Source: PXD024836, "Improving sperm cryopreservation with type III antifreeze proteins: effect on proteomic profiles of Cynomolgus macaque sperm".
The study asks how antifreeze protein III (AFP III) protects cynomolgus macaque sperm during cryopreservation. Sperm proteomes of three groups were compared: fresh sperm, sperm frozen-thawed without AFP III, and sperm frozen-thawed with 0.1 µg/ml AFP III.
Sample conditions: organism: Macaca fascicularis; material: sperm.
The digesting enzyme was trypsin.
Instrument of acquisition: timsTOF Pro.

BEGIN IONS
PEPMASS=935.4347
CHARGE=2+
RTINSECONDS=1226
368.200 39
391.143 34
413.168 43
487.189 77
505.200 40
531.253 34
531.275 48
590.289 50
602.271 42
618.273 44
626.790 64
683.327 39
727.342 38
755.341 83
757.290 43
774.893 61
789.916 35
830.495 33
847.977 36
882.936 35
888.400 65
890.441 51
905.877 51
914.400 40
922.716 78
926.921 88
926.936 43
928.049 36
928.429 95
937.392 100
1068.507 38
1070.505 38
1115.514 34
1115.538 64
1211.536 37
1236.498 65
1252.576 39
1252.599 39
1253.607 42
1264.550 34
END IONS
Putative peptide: C[Carbamidomethyl]SGSIIHNLNNEQDIR
Est. probability: 85%
Next best: something else - 15%
Mods: carbamidomethylation on C1
Elemental formula: C75H124N26O28S
Error: -13.4 ppm
Intensity explained: 40%
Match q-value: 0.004
Observed mass: 1868.855 Da
Termini: one end was not made by the enzyme
Order taken from the database: C1-I5, N8-L9, N10-E12, Q13-R16
Matched peaks: y4 at 531.275; y7 at 888.400; y9 at 1115.538; y10 at 1252.599; y10^2 at 626.790; y11^2 at 683.327; b5 at 505.200; b6 at 618.273; b7 at 755.341; y13-NH3^2 at 774.893; b5-H2O at 487.189; a6 at 590.289; a7 at 727.342; precursor-NH3^2 at 926.936; y10 M+1 at 1253.607